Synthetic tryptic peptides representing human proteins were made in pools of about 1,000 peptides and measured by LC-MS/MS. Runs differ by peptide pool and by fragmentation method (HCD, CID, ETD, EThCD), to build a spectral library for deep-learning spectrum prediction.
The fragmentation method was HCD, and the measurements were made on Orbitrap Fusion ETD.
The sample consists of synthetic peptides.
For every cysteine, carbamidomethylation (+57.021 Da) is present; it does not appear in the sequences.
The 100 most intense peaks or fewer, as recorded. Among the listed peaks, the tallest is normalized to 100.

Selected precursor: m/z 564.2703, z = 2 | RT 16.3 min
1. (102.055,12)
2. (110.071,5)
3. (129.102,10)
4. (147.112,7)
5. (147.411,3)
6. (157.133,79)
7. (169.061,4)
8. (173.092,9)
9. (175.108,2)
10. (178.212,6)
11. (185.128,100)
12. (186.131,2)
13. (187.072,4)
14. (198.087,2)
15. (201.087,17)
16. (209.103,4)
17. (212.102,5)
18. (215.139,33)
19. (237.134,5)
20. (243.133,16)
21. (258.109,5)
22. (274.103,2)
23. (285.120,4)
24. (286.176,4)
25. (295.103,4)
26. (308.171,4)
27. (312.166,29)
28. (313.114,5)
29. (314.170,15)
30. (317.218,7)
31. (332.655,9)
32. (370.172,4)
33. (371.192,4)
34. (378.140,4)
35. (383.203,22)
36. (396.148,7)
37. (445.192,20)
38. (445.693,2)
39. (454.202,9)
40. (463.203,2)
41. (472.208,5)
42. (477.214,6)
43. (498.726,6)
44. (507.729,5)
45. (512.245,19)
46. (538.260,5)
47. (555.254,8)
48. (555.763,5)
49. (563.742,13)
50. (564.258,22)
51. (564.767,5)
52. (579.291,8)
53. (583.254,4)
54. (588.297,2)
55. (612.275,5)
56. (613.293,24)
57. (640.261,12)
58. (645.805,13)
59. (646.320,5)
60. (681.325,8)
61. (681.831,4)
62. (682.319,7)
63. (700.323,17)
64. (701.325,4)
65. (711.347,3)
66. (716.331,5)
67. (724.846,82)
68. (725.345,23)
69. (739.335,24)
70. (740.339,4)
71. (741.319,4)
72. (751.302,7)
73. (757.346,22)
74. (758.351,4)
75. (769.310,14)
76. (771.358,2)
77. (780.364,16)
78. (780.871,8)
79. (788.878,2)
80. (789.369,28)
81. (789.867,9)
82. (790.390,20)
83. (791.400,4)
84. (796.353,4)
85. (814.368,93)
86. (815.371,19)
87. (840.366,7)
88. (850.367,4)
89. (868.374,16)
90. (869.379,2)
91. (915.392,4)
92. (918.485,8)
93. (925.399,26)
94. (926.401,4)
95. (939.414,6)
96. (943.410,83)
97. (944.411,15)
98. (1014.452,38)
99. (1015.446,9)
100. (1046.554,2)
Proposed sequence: LAEGGSTEAHVG - 99%
Elemental formula: C46H74N14O19 | Error: +0.5 ppm | Share of listed intensity explained: 58% | Bonds covered: 10 of 11 | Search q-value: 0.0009 | Residues whose order the peaks leave open: V11-G12
Fragment assignments: {"102.055": "Imm-E", "110.071": "Imm-H", "157.133": "a2", "169.061": "int(EG-H2O)", "173.092": "int(AE-CO)", "175.108": "y2", "185.128": "b2", "186.131": "b2 13C", "187.072": "int(EG)", "201.087": "int(AE)", "209.103": "int(AH)", "237.134": "int(HV)", "258.109": "int(AEG)", "286.176": "a3", "308.171": "int(AHV)", "312.166": "y3", "314.170": "b3", "370.172": "y8-H2O++", "371.192": "b4", "383.203": "y4", "463.203": "y10-H2O++", "472.208": "y10++", "477.214": "b10++", "498.726": "y11-H2O++", "507.729": "y11++", "512.245": "y5", "613.293": "y6", "682.319": "y7-H2O", "700.323": "y7", "701.325": "y7 13C", "739.335": "y8-H2O", "740.339": "y8-H2O 13C", "757.346": "y8", "758.351": "y8 13C", "796.353": "y9-H2O", "814.368": "y9", "815.371": "y9 13C", "925.399": "y10-H2O", "926.401": "y10-H2O 13C", "943.410": "y10", "944.411": "y10 13C", "1014.452": "y11", "1015.446": "y11 13C"}